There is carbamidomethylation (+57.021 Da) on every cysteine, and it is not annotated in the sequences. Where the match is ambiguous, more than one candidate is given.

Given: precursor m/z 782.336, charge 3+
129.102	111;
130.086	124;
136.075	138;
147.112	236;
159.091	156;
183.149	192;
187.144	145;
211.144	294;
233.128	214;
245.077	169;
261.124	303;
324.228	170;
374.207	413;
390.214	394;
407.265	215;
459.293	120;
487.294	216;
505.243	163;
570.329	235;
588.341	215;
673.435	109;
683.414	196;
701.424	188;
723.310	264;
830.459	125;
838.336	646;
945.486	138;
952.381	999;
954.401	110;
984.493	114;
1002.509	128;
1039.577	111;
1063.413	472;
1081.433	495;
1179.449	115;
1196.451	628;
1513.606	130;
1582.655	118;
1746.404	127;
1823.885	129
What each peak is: 147.11 [y1+], 390.21 [y3+], 505.24 [y4+], 723.31 [y5+], 838.34 [y6+], 952.38 [y7+], 1081.43 [y8+], 1196.45 [y9+], 261.12 [b2+], 374.21 [b3+], 487.29 [b4+], 588.34 [b5+], 701.42 [b6+], 830.46 [b7+], 945.49 [b8+], 1002.51 [b9+], 129.10 [y1-H2O+], 130.09 [y1-NH3+], 1063.41 [y8-H2O+], 570.33 [b5-H2O+], 683.41 [b6-H2O+], 984.49 [b9-H2O+], 233.13 [a2+], 459.29 [a4+], 183.15 [internal PI-CO], 211.14 [internal PI], 245.08 [internal ED], 324.23 [internal PII], 136.08 [imm. Y], 159.09 [imm. W]
Proposed peptide: YPIITIEDGM(+15.99)DENDW(+31.99)DGWK - 0.85
PTMs: oxidation on M10 and dioxidation on W15
Share of listed intensity explained: 86%
Backbone bonds with an ion: 16 of 18
Precursor neutral mass: 2343.986 Da

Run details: Taxon: Staphylococcus aureus. The peptides come from proteins digested with trypsin. The experiment used Orbitrap Fusion Lumos as its mass spectrometer.